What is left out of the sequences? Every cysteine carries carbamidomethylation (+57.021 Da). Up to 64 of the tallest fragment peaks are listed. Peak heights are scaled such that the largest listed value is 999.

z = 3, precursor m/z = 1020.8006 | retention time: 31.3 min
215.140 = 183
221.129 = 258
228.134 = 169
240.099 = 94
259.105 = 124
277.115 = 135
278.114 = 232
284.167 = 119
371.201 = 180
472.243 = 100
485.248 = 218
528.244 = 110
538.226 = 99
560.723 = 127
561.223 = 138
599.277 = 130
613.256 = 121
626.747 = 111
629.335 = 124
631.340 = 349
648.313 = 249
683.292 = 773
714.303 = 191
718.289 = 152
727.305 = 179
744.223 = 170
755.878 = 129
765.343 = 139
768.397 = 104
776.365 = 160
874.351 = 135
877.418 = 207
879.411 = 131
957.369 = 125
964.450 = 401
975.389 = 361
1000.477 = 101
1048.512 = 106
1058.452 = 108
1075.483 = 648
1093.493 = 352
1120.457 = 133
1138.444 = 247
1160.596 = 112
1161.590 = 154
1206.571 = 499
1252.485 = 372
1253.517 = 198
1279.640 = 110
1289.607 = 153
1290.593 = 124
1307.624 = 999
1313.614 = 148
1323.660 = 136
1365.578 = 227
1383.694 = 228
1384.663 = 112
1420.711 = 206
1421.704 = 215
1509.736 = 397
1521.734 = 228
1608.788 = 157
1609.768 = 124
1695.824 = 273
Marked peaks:
- 215.14: TL internal
- 228.13: NL internal
- 278.11: YN internal
- 284.17: y2
- 371.20: y3
- 485.25: y4
- 528.24: b5
- 599.28: b6
- 613.26: PQNSAD internal
- 648.31: y5
- 714.30: b7
- 776.37: y6
- 874.35: b8
- 877.42: y7
- 957.37: b9-H2O
- 964.45: y8
- 975.39: b9
- 1075.48: y9-H2O
- 1093.49: y9
- 1120.46: b10-H2O
- 1138.44: b10
- 1206.57: y10
- 1252.49: b11
- 1289.61: y11-H2O
- 1290.59: y11-NH3
- 1307.62: y11
- 1365.58: b12
- 1420.71: y12
- 1421.70: y12 isotope
- 1521.73: y13
- 1608.79: y14
- 1695.82: y15
Candidate: TPQNSADCTYNLSSTLTLT(fo)STQYNSHK
Confidence in the match: medium
Other possibilities: PTQNSADCTYNLSSTLTLT(fo)STQYNSHK - very low
The peaks leave doubt about the order of one residue pair.

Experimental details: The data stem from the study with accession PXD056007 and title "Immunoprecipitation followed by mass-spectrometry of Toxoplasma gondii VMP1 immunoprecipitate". Sample species: Toxoplasma gondii RH. Sample details: strain: RH TIR1; material: tachyzoites grown in human foreskin fibroblasts; genotype: VMP1 auxin-inducible degron, HA-tagged; treatment: no auxin (IAA); time: 48 h post-infection; extract: anti-HA immunoprecipitate. Cleaved with trypsin. For these measurements the instrument was Q Exactive HF and fragmentation was done by HCD.